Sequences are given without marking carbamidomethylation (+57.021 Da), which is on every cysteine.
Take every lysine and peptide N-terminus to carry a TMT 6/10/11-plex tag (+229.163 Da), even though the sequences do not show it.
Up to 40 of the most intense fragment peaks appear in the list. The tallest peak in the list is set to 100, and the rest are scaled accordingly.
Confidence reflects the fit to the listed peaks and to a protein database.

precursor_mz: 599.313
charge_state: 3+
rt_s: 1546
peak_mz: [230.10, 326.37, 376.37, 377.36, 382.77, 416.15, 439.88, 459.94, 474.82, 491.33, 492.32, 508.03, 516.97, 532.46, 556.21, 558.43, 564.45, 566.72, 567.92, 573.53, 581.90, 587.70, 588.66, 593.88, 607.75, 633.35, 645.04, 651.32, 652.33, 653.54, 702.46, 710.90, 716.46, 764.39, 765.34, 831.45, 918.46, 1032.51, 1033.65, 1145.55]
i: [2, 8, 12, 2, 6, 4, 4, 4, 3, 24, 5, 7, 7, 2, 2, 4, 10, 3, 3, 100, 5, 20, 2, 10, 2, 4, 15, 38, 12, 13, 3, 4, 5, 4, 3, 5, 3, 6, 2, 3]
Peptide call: LSQSADSNLCDK
Conf.: 0.99
Modified residues: only the fixed ones; Monoisotopic mass: 1794.9188 Da; Matched intensity: 79%; Source protein: Armadillo repeat-containing protein 8 (Armc8, Q9DBR3); Taxon: Mus musculus
Assigned peaks:
y3^2+: 326.37
y1: 376.37
y1 isotope: 377.36
y4^2+: 382.77
b6^2+: 416.15
y5^2+: 439.88
b7^2+: 459.94
y2: 491.33
y2 isotope: 492.32
b8^2+: 516.97
b3: 558.43
b9-H2O^2+: 564.45
b9^2+: 573.53
y3-H2O: 633.35
y3: 651.32
y3 isotope: 652.33
b10^2+: 653.54
b11^2+: 710.90
b5: 716.46
y4: 764.39
y4 isotope: 765.34
b6: 831.45
b7: 918.46
b8: 1032.51
b8 isotope: 1033.65
b9: 1145.55

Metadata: Species listed for the study: Homo sapiens and Mus musculus. Sample conditions: material: sorted blood reticulocytes; method: TMT multiplexed, SPS-MS3 with FAIMS; fraction: BPRP fraction 02. The peptides result from digestion with trypsin. Peptide fragmentation: CID. Fragment tolerance: 0.5 m/z.